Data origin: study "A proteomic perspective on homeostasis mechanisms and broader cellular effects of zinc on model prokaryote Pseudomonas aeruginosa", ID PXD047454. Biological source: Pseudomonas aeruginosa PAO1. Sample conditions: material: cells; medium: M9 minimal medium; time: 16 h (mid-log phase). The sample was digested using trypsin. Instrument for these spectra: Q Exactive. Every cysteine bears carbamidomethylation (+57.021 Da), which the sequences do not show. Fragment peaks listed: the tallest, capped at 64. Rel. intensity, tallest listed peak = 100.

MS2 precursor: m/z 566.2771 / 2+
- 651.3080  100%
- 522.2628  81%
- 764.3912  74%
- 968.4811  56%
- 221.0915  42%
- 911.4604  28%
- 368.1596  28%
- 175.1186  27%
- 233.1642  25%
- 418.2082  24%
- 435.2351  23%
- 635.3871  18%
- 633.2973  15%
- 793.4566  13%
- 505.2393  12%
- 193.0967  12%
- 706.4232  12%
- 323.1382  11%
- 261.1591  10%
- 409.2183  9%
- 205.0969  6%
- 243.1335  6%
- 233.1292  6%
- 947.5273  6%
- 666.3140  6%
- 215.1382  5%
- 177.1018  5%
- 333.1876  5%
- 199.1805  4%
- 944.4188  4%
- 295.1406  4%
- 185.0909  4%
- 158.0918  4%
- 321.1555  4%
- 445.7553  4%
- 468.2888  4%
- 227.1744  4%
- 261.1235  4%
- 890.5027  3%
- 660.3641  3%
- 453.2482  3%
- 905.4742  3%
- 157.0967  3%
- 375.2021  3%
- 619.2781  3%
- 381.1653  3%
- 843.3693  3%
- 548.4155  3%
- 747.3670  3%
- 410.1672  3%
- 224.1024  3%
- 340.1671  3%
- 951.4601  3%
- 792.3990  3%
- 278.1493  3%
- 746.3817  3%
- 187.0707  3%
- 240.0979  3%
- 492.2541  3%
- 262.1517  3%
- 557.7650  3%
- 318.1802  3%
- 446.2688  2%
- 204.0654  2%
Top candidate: YGFLESPYR
Probability: 0.99
Other candidates: none
PTMs: none
Precursor error: -0.0 ppm
Explained intensity: 80%
Cleavages seen: 7 of 8
Source protein: DNA-directed RNA polymerase subunit beta (rpoB, Q51561)
Measured neutral mass: 1130.540 Da
Peak annotations: {"int SP-CO": 157.10, "y1-NH3": 158.09, "y1": 175.12, "int GF-CO": 177.10, "int SP": 185.09, "a2": 193.10, "int GF": 205.10, "int LE-CO": 215.14, "b2": 221.09, "int PY-CO": 233.13, "int FL-CO": 233.16, "int LE": 243.13, "int PY": 261.12, "int FL": 261.16, "int GFL": 318.18, "y2-NH3": 321.16, "a3": 340.17, "b3": 368.16, "y3-NH3": 418.21, "y3": 435.24, "y4-NH3": 505.24, "y4": 522.26, "parent-NH3++": 557.77, "y5-H2O": 633.30, "y5": 651.31, "y6-H2O": 746.38, "y6-NH3": 747.37, "y6": 764.39, "y7": 911.46, "y8-NH3": 951.46, "y8": 968.48}